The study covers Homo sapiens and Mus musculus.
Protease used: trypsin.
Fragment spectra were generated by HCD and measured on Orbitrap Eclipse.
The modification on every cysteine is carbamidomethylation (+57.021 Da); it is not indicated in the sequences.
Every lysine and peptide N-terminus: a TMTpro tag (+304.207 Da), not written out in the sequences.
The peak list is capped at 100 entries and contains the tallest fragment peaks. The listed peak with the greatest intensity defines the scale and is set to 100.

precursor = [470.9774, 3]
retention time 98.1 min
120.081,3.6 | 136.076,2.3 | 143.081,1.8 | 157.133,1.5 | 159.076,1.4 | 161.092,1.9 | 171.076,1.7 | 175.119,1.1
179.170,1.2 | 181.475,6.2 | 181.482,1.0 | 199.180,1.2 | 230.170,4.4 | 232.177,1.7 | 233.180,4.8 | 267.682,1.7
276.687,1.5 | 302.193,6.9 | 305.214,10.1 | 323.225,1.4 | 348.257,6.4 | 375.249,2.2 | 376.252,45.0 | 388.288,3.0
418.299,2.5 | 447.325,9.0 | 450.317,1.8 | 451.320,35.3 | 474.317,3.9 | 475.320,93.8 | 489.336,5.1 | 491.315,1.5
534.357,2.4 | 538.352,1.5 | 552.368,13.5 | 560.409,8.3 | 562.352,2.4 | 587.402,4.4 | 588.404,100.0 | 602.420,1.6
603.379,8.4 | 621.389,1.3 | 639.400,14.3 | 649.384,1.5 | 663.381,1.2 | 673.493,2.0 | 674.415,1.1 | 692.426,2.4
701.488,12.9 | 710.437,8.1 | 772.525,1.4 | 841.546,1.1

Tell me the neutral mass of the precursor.
(m/z − 1.00728) × 3 = 1409.910 Da.

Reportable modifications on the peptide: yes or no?
No, none to report.

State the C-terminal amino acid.
The residue is lysine (K).

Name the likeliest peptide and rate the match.
AVLIASTK 99%

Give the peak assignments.
b3 at 588.40, b2 at 475.32, b1 at 376.25, y1 at 451.32, y3 at 639.40, y2 at 552.37, b4 at 701.49, whole tag at 305.21, a2 at 447.33, a3 at 560.41, y4 at 710.44, a1 at 348.26, y4-H2O at 692.43, y2-H2O at 534.36, a4 at 673.49, y2-H2O++ at 267.68, y2++ at 276.69, b5 at 772.53, internal AS at 159.08, y3-H2O at 621.39, b6-H2O at 841.55

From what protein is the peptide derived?
[F-actin]-monooxygenase MICAL3 (Mical3, Q8CJ19, Mus musculus), residues 641 to 648.

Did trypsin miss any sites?
No site was missed.

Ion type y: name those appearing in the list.
y1, y2, y3 and y4.